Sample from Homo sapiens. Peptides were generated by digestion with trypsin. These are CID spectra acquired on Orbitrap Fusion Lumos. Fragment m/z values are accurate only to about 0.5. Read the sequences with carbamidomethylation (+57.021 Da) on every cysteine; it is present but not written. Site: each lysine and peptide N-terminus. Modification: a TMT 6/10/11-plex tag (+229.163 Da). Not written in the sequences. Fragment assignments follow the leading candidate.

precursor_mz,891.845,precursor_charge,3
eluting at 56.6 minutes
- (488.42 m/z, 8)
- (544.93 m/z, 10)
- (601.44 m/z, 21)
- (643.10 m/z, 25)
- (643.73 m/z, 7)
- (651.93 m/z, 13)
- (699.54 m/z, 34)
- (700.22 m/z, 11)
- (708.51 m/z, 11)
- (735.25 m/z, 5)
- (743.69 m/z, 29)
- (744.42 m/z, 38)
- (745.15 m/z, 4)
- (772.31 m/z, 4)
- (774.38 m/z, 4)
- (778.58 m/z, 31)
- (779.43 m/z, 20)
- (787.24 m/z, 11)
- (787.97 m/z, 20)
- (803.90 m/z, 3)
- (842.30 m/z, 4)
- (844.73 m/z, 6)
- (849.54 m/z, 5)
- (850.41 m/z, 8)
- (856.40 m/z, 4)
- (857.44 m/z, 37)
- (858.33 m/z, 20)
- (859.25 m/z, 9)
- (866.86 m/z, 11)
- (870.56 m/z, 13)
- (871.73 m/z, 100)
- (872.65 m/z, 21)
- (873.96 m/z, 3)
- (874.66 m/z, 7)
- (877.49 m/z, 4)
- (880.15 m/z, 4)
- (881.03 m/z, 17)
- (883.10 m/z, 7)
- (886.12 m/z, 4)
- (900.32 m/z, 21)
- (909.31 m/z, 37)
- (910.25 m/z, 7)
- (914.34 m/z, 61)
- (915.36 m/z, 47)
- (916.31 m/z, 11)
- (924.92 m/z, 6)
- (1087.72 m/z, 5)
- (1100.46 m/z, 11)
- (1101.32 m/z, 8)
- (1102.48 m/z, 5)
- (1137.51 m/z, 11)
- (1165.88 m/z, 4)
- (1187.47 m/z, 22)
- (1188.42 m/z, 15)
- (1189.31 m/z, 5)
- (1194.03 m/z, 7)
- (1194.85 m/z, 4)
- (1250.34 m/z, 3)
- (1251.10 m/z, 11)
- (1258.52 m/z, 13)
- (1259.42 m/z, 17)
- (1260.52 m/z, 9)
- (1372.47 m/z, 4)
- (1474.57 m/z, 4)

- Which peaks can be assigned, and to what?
  y7 at 857.44, y8 at 914.34, y9 at 1100.46, y10 at 1187.47, y11 at 1258.52, b8(2+) at 544.93, b9(2+) at 601.44, b10(2+) at 651.93, b11(2+) at 708.51, b12(2+) at 744.42, b13(2+) at 787.24, b15(2+) at 909.31, b18(2+) at 1087.72, b19(2+) at 1137.51, b20(2+) at 1194.03, b21(2+) at 1250.34, b11-H2O(2+) at 699.54, b13-H2O(2+) at 778.58, y7 M+1 at 858.33, y9 M+1 at 1101.32, y10 M+1 at 1188.42

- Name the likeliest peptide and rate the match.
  {"DLPPSVHLLTLASWGPEMVLLR": "very strong, 99%"}

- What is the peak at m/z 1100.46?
  The signal at m/z 1100.46 is annotated y9: the last 9 residues (WGPEMVLLR), charge 1+.

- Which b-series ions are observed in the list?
  b8, b9, b10, b11, b12, b13, b15, b18, b19, b20 and b21.

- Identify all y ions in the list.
  y7, y8, y9, y10 and y11.

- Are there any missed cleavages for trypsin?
  Missed sites: 0.